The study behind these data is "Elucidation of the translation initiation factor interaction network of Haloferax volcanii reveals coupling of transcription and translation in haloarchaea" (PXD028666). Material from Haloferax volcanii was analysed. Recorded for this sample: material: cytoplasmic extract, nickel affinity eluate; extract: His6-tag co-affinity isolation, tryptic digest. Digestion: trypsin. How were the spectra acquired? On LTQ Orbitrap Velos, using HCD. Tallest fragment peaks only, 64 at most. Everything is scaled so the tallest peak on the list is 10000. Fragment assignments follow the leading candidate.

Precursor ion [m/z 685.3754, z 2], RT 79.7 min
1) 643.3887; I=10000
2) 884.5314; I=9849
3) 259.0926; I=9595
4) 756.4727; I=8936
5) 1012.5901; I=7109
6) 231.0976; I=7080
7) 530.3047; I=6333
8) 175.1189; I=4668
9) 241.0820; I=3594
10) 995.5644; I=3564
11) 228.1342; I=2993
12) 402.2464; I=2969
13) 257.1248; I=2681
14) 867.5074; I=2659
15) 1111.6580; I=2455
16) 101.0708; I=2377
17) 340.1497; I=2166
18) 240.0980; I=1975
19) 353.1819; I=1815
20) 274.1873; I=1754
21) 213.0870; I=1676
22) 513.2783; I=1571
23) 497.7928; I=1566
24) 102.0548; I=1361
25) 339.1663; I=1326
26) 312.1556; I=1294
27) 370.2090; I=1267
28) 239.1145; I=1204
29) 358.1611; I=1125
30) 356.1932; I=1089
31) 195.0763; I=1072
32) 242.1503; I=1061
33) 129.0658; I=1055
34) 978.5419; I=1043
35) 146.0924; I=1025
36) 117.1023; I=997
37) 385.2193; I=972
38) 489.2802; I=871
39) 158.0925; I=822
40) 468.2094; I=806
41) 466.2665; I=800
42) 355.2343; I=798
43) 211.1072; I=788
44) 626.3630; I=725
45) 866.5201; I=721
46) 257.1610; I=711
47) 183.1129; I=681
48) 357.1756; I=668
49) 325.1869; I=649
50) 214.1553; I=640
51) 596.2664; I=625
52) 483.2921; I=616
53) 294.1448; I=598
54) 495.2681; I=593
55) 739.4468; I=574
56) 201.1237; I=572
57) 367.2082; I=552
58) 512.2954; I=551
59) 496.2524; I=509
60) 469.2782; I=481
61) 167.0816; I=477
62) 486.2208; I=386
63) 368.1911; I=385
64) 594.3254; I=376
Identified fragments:
  101.0708 imm. Q
  102.0548 a1
  158.0925 y1-NH3
  175.1189 y1
  214.1553 int. QL-CO
  228.1342 int. VQ
  231.0976 a2
  241.0820 b2-H2O
  242.1503 int. QL
  257.1248 int. QQ
  257.1610 y2-NH3
  259.0926 b2
  274.1873 y2
  339.1663 int. EVQ-H2O
  340.1497 b3-H2O
  355.2343 int. QLL
  356.1932 int. VQQ
  357.1756 int. EVQ
  358.1611 b3
  370.2090 int. QQL
  385.2193 y3-NH3
  402.2464 y3
  468.2094 b4-H2O
  469.2782 int. VQQL
  483.2921 int. QQLL
  486.2208 b4
  512.2954 y4-H2O
  513.2783 y4-NH3
  530.3047 y4
  596.2664 b5-H2O
  626.3630 y5-NH3
  643.3887 y5
  739.4468 y6-NH3
  756.4727 y6
  867.5074 y7-NH3
  884.5314 y7
  995.5644 y8-NH3
  1012.5901 y8
  1111.6580 y9
Call: EEVQQLLQQVR (confidence 99%)
Modifications: none
Formula: C58H100N18O20
Calculated monoisotopic mass: 1368.7361 Da
Explained intensity: 82%
From protein: Elongation factor 1-alpha (tef1a2, D4GWR0)
Protein positions: 162-172
Protein's organism: Haloferax volcanii